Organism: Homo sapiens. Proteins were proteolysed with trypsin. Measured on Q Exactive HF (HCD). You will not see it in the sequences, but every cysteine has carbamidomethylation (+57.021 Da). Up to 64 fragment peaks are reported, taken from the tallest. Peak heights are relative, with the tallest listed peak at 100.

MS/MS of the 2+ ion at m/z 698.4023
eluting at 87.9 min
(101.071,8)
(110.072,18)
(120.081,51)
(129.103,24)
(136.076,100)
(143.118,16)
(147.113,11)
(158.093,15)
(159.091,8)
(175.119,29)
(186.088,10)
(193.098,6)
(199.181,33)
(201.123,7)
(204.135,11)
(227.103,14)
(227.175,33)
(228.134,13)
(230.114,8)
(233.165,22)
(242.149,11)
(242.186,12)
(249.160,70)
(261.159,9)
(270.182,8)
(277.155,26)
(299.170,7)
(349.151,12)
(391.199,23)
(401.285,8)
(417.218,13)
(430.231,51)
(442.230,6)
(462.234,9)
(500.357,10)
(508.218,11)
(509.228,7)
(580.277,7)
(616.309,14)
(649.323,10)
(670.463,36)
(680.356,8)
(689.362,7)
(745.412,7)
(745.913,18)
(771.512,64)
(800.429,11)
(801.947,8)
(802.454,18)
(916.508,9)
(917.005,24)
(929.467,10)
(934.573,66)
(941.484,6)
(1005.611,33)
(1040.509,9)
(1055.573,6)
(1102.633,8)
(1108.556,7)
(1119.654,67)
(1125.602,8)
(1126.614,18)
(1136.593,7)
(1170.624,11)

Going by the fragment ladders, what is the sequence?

For precursor m/z 698.4023 and charge 2+: neutral mass 1394.790 Da.

y-ion series, C-terminus onward, starting at 19.018 (water plus a proton):
y1 175.119: +156.101 = R
y3 401.285: +226.166 = perhaps L/I + L/I
y4 500.357: +99.072 = V
y6 670.463: +170.106 = possibly A + V, or G + L/I (order not shown)
y7 771.512: +101.049 = T
y8 934.573: +163.061 = Y
y9 1005.611: +71.038 = A
y10 1119.654: +114.043 = N
Mass difference, last y ion to MH+: 276.14 = possibly L/I + Y (order not shown)

From a start of one proton (1.007), the b ions read from the N-terminal end:
b2 277.155: +276.148 = possibly L/I + Y (order not shown)
b3 391.199: +114.044 = N
b4 462.234: +71.035 = A

Reading, N- to C-terminus: <276.148>NAYT<170.106>V<226.166>R (unresolved stretches are given as masses).

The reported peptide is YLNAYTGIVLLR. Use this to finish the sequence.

The gap of 276.148 is YL, calculated 276.147.
The gap of 170.106 is GI, calculated 170.106.
The gap of 226.166 is LL, calculated 226.168.
The peptide's calculated mass is 1394.792 Da.

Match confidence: 99%
Fragment matches:
136.076: imm. Y
249.160: a2
1119.654: y10
934.573: y8
771.512: y7
670.463: y6
199.181: int(LL-CO)
1005.611: y9
227.175: int(LL)
175.119: y1
277.155: b2
391.199: b3
158.093: y1-NH3
228.134: int(LN)
349.151: int(NAY)
186.088: int(NA)
500.357: y4
462.234: b4
1102.633: y10-NH3
401.285: y3
270.182: int(GIV)
299.170: int(LNA)